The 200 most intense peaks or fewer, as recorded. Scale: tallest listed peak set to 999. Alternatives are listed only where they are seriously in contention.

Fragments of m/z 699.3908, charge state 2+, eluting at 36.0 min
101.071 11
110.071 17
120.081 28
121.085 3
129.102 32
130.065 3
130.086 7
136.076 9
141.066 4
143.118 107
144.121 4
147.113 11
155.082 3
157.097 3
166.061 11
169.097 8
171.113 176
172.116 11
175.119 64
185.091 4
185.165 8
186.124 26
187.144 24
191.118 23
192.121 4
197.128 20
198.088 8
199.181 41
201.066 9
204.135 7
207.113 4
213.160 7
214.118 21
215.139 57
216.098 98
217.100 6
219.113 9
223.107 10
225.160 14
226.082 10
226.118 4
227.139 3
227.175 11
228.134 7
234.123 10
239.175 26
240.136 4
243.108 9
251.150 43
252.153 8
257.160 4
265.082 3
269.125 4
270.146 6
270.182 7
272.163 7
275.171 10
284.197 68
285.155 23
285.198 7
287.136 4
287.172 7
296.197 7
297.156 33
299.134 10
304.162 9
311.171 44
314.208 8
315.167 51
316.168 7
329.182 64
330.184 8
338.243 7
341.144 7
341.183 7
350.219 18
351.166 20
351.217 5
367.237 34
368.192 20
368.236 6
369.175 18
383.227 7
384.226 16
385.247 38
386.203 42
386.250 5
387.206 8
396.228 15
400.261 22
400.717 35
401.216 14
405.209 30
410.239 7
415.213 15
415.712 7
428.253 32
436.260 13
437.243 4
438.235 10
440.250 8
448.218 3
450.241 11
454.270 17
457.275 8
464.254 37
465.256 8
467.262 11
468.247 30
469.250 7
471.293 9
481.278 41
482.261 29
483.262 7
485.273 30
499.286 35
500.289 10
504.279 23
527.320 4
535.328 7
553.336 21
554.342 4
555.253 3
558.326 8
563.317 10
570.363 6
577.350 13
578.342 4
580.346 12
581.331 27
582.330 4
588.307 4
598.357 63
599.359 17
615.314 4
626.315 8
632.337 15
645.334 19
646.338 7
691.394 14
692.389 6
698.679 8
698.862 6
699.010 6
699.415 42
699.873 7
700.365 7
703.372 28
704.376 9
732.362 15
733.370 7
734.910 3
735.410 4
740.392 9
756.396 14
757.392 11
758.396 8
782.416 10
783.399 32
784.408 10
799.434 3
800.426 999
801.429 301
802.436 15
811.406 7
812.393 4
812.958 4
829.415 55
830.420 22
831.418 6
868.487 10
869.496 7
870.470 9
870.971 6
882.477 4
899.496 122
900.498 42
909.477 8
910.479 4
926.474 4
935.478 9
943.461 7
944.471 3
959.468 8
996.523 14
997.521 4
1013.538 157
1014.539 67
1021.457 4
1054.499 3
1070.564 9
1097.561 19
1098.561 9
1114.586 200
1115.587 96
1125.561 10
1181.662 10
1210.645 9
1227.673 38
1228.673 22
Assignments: 175.119 = y(1); 304.162 = y(2); 405.209 = y(3); 504.279 = y(4); 632.337 = y(5); 703.372 = y(6); 800.426 = y(7); 400.717 = y(7)²⁺; 899.496 = y(8); 1013.538 = y(9); 1114.586 = y(10); 1227.673 = y(11); 171.113 = b(2); 284.197 = b(3); 385.247 = b(4); 499.286 = b(5); 598.357 = b(6); 287.136 = y(2)-NH3; 615.314 = y(5)-NH3; 782.416 = y(7)-H2O; 783.399 = y(7)-NH3; 882.477 = y(8)-NH3; 1097.561 = y(10)-NH3; 1210.645 = y(11)-NH3; 367.237 = b(4)-H2O; 481.278 = b(5)-H2O; 482.261 = b(5)-NH3; 580.346 = b(6)-H2O; 581.331 = b(6)-NH3; 143.118 = a(2); 471.293 = a(5); 570.363 = a(6); 169.097 = internal PA; 185.165 = internal VI-CO; 186.124 = internal NV-CO; 187.144 = internal IT-CO; 197.128 = internal VP; 198.088 = internal TN-H2O; 213.160 = internal VI; 214.118 = internal NV; 215.139 = internal IT; 216.098 = internal TN; 228.134 = internal QV; 296.197 = internal VIT-H2O; 297.156 = internal PAQ; 311.171 = internal NVP; 314.208 = internal VIT; 315.167 = internal TNV; 329.182 = internal ITN; 428.253 = internal VITN; 626.315 = internal PAQVTE; 101.071 = immonium Q; 144.121 = a(2) 13C; 172.116 = b(2) 13C; 217.100 = internal TN 13C; 285.198 = b(3) 13C; 316.168 = internal TNV 13C; 330.184 = internal ITN 13C; 386.250 = b(4) 13C; 401.216 = y(7)²⁺ 13C; 483.262 = b(5)-NH3 13C; 500.289 = b(5) 13C; 582.330 = b(6)-NH3 13C; 599.359 = b(6) 13C; 704.376 = y(6) 13C; 784.408 = y(7)-NH3 13C; 801.429 = y(7) 13C; 802.436 = y(7) 13C2; 900.498 = y(8) 13C; 1014.539 = y(9) 13C; 1098.561 = y(10)-NH3 13C; 1115.587 = y(10) 13C; 1228.673 = y(11) 13C
Proposed peptide: AVITNVPAQVTER
ID confidence: very high, 99%
Chemical formula: C60H104N18O20
Theoretical neutral mass: 1396.7674 Da
Matched intensity: 72%
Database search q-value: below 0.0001
Taxon: Frankia alni
Neutral mass: 1396.767 Da
Order not shown by the fragments: A1-V2

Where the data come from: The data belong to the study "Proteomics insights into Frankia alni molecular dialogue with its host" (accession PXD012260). This sample is of Frankia alni ACN14a origin. Sample conditions: strain: ACN14a. Peptides were produced with trypsin as the protease. Spectrometer: Q Exactive.